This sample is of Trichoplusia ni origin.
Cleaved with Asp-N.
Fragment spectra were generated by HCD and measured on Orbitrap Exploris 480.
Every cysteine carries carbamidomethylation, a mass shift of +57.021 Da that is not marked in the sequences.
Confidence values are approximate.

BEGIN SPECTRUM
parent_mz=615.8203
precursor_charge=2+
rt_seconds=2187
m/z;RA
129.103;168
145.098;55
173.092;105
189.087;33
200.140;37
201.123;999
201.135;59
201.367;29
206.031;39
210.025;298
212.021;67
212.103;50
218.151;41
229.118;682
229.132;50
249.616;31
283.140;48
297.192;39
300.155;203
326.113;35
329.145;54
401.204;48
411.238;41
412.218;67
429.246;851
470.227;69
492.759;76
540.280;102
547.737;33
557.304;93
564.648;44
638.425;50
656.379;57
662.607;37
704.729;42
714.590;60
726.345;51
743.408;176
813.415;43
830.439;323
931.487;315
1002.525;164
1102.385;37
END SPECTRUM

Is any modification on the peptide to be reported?
No modifications to list.

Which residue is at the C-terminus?
Lysine (K)

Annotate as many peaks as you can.
218.151 y2 | 429.246 y4 | 557.304 y5 | 656.379 y6 | 743.408 y7 | 830.439 y8 | 931.487 y9 | 1002.525 y10 | 229.118 b2 | 300.155 b3 | 401.204 b4 | 129.103 y1-18 | 200.140 y2-18 | 411.238 y4-18 | 412.218 y4-17 | 540.280 y5-17 | 813.415 y8-17 | 492.759 y10-18^2 | 470.227 b5-18 | 201.123 a2 | 145.098 int. AT-28 | 173.092 int. AT | 189.087 int. TS | 212.103 int. PN | 283.140 int. PNA

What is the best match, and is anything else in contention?
DLATSSVQPNAK - 99%